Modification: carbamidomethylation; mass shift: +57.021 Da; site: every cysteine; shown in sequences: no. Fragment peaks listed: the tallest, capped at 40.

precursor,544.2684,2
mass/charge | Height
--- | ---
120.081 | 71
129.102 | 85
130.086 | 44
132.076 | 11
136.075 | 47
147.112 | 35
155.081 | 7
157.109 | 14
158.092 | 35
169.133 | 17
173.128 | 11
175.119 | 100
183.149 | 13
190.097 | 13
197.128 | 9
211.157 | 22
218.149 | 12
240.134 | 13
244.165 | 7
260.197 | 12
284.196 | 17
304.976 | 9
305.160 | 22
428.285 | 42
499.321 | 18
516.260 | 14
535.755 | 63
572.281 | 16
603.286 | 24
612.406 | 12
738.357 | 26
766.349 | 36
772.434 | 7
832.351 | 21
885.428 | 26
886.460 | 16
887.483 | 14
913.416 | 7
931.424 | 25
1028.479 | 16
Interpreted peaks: F immonium = 120.081; Y immonium = 136.075; y1-H2O+ = 157.109; y1-NH3+ = 158.092; y1+ = 175.119; y2-NH3+ = 305.160; b4+ = 516.260; precursor-NH3++ = 535.755; y4+ = 572.281; b5+ = 603.286; a6+ = 738.357; b6+ = 766.349; y6+ = 832.351; b7+ = 913.416; y7+ = 931.424
Top candidate: RVMESYFR
Posterior probability: 99%
Runners-up: none
Molecular formula: C48H74N14O13S; Matched intensity: 52%; Cleavages seen: 6 of 7; From protein: Prolyl 3-hydroxylase 1 (P3h1, Q3V1T4); Location: 550-557; Precursor neutral mass: 1086.522 Da

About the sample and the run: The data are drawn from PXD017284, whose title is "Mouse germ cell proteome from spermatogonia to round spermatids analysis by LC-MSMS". The material is from Mus musculus. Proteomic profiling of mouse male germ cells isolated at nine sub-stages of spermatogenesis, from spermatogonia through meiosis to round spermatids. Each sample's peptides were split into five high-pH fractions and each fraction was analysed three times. The proteins underwent trypsin digestion. Precursors were fragmented using HCD; instrument: Q Exactive HF.